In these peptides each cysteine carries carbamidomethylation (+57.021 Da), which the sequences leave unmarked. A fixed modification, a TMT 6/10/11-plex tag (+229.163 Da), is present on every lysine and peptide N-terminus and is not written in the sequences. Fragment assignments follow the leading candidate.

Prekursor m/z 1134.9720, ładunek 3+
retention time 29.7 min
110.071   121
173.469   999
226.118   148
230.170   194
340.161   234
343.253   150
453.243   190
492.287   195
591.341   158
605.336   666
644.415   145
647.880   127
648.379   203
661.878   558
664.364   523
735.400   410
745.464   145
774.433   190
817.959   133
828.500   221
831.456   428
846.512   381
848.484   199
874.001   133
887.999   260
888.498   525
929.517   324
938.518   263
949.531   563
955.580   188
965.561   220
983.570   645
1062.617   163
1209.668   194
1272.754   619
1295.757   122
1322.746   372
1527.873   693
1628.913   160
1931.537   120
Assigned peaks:
1527.873  y13
605.336  b9²⁺
983.570  b7
1272.754  y10
949.531  y7
661.878  b10²⁺
888.498  b14²⁺ 13C
664.364  y4
831.456  b13²⁺
735.400  y5
846.512  b6
1322.746  b10
929.517  b15-H2O²⁺
938.518  b15²⁺
887.999  b14²⁺
340.161  int(TTH)
828.500  b6-H2O
965.561  b7-H2O
848.484  y6
492.287  b7²⁺
230.170  intact tag
1209.668  b9
774.433  b12²⁺
453.243  int(LPQN)
955.580  a7
1062.617  y8
1628.913  y14
343.253  b1
226.118  int(PQ)
745.464  b5
644.415  b4
110.071  H immonium
Proposed peptide: LTTVTTHPELPQNITPGTPLITLAGACK
How sure: 99%
Modifications: only the fixed ones | Molecular formula: C146[13C]8H258N36[15N]2O45S | Bonds covered: 17 of 27 | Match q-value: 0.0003 | Measured neutral mass: 3401.894 Da | Stretches of unproven order: T2-V4, P8-E9, P11-Q12, P16-T18, P19-L20, G25-K28

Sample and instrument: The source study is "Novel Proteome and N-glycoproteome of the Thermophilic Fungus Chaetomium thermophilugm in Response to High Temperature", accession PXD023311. The origin of the sample is Thermochaetoides thermophila. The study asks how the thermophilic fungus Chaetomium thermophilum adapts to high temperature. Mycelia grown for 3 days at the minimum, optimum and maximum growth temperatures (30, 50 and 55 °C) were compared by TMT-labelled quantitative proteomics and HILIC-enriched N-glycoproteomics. Experimental condition: strain: CGMCC 3.17990; material: mycelium; medium: CCM medium; time: 3 days growth; temperature: 30, 50 and 55 °C mixed in one TMT set; fraction: 4. The enzyme used for digestion was trypsin. Acquired on Q Exactive Plus with HCD.